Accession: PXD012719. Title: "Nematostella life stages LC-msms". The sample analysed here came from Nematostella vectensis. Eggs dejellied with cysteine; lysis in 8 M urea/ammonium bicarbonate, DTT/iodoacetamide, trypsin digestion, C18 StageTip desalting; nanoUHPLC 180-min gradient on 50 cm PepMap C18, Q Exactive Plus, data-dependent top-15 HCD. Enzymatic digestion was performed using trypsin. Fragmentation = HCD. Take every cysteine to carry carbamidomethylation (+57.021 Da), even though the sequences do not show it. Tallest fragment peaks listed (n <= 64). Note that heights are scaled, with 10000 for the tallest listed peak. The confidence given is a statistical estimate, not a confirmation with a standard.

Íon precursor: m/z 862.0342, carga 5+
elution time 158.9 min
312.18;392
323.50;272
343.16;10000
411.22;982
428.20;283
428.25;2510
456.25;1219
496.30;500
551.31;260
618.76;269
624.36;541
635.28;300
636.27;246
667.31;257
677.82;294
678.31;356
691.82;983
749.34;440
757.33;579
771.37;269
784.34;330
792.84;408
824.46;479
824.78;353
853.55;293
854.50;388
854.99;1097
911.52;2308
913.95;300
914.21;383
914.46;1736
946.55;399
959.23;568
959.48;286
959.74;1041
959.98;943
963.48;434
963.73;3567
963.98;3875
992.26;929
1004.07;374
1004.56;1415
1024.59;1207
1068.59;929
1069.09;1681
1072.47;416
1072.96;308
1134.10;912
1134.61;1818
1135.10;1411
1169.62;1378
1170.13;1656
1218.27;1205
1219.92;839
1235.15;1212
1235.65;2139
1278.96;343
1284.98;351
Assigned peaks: {"312.18": "y2", "496.30": "y4", "624.36": "y5", "824.46": "y7", "911.52": "y8", "1024.59": "y9", "854.50": "y15^2+", "946.55": "y17^2+", "1004.07": "y18^2+", "1068.59": "y19^2+", "1134.10": "y20^2+", "1169.62": "y21^2+", "1235.15": "y22^2+", "1218.27": "y32^3+", "343.16": "b3", "456.25": "b4", "428.25": "a4", "1069.09": "y19^2+ isotope", "1235.65": "y22^2+ isotope"}
Top candidate: LNDIPTPCRDQWGNGLMAMEDALALEKEILSSLQALHR - good, 90%
Modifications: only the fixed ones
Monoisotopic mass: 4305.1344 Da
Share of listed intensity explained: 49%
Organism: Nematostella vectensis
Residues the ladder does not order: L1-D3, P5-T6, P7-L16, A22-L23, A24-I29, S32-L33, A35-L36, H37-R38